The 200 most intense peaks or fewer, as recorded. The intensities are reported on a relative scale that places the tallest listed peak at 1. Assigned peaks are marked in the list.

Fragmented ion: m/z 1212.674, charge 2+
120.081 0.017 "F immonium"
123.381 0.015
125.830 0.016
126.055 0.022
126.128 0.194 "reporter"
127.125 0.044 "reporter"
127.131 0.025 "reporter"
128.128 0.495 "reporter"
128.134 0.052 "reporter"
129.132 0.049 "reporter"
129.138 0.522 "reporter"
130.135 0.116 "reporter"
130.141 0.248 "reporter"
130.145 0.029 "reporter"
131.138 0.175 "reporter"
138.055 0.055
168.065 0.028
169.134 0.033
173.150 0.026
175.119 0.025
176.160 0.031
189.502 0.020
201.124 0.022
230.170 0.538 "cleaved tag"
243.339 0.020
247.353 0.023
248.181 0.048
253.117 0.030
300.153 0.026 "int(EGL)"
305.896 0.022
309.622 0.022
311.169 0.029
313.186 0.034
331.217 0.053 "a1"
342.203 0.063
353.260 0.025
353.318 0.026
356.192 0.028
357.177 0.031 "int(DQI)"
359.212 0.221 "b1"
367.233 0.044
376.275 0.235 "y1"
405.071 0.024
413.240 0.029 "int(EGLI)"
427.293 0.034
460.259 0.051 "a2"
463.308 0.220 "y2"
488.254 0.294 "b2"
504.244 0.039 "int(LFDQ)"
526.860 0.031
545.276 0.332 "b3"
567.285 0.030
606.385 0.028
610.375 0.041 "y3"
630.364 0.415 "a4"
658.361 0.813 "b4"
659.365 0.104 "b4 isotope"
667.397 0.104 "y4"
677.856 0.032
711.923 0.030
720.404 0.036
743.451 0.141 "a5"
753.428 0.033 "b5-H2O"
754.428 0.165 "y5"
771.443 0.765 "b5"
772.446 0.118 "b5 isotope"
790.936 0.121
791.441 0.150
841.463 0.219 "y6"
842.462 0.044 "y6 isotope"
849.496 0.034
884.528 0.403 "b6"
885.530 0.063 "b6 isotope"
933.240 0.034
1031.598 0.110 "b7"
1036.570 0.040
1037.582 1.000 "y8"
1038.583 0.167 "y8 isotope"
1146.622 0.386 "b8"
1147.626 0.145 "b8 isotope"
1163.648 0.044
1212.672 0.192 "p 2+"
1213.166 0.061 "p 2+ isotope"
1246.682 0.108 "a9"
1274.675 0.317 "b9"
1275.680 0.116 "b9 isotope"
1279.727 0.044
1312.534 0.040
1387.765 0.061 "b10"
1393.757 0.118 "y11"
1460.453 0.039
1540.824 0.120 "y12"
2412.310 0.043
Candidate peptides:
1. (+229.16)-EEGLILFDQIPVSSGFSK(+229.16) (99%)
Mods: a TMT 6/10/11-plex tag on the N-terminus and a TMT 6/10/11-plex tag on K18
Formula: C106[13C]8H180N22[15N]2O33
Calculated monoisotopic mass: 2423.3354 Da
Cleavages seen: 16 of 17
From protein: Mucin-5B (MUC5B, Q9HC84)
Position in protein: 5156-5173
Species: Homo sapiens
Residues the ladder does not order: P11-V12

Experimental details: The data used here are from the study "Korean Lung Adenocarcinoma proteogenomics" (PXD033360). The origin of the sample is Homo sapiens. Sample conditions: material: lung tissue; clinical group: never-smoker lung adenocarcinoma without EGFR or ALK alteration; extract: tryptic peptides, high-pH reversed-phase fraction, global proteome; fraction: 23. Protein cleavage by trypsin. Spectra were acquired by HCD fragmentation; the instrument was Q Exactive.